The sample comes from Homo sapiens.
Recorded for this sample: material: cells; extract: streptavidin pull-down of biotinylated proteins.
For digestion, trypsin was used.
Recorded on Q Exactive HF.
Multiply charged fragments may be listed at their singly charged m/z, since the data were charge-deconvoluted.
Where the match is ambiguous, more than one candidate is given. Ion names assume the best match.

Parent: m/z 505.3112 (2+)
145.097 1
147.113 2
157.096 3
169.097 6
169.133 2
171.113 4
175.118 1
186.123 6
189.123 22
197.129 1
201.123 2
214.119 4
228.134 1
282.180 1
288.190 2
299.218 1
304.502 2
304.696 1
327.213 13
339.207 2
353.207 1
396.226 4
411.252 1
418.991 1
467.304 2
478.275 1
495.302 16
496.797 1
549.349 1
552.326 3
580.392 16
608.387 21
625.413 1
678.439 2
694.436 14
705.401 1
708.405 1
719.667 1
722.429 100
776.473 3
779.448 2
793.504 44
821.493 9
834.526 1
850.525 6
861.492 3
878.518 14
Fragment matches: {"y1 +R": 175.118, "b2 +AP": 169.097, "b3 +L": 282.180, "b4 +N": 396.226, "b5 +V": 495.302, "b7 +NL": 722.429, "b5-NH3": 478.275, "b7-NH3": 705.401, "precursor-NH3++": 496.797}
Candidate: APLNVNLIR (confidence 90%)
Molecular formula: C45H80N14O12; Calculated mass: 1008.6080 Da; Precursor error: -0.2 ppm; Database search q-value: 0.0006; Source protein: Proto-oncogene tyrosine-protein kinase ROS (ROS1, P08922); Taxon: Homo sapiens; Observed mass: 1008.608 Da